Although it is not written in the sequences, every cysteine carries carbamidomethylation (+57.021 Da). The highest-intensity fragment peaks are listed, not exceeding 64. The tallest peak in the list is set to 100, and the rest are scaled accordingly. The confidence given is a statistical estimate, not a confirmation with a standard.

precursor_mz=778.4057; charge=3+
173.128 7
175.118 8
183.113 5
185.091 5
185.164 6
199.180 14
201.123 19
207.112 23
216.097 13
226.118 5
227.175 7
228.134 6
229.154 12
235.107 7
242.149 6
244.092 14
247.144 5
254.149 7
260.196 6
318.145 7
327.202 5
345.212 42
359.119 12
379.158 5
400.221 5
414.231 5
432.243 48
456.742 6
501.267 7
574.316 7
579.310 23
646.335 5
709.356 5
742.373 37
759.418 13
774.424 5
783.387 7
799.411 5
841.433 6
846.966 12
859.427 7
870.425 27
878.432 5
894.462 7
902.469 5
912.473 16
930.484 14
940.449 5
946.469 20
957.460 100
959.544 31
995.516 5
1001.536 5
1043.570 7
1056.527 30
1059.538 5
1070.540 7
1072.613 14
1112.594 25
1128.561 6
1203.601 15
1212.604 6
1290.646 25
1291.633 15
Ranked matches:
1) IGQTTLTGSALSFVSQYFSPTK (confidence 0.99)
Modifications: none
Chemical formula: C106H165N25O34
Monoisotopic mass: 2332.1951 Da
Share of listed intensity explained: 63%
Protein match: Collagen alpha-6(VI) chain (COL6A6, A6NMZ7)
Position in protein: 695-716
Organism: Homo sapiens
Precursor neutral mass: 2332.195 Da
Stretches of unproven order: I1-T4, L6-A10, P20-K22
Peaks accounted for: 173.128 internal-LS-CO | 183.113 internal-LS-H2O | 185.091 internal-SP | 201.123 internal-LS | 207.112 internal-SF-CO | 216.097 internal-SQ | 235.107 internal-SF | 247.144 internal-FV | 327.202 y3-H2O | 345.212 y3 | 379.158 internal-SQY | 400.221 b4 | 414.231 y4-H2O | 432.243 y4 | 501.267 b5 | 579.310 y5 | 742.373 y6 | 841.433 b9-H2O | 870.425 y7 | 912.473 b10-H2O | 930.484 b10 | 940.449 y8-NH3 | 957.460 y8 | 1043.570 b11 | 1056.527 y9 | 1112.594 b12-H2O | 1203.601 y10 | 1290.646 y11

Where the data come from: Sample source (organism): Homo sapiens. Sample details: material: lung tissue; clinical group: lung adenocarcinoma tumor; method: nanoLC-MS/MS, Q Exactive Plus, data-dependent, label-free. Peptides were fragmented with HCD.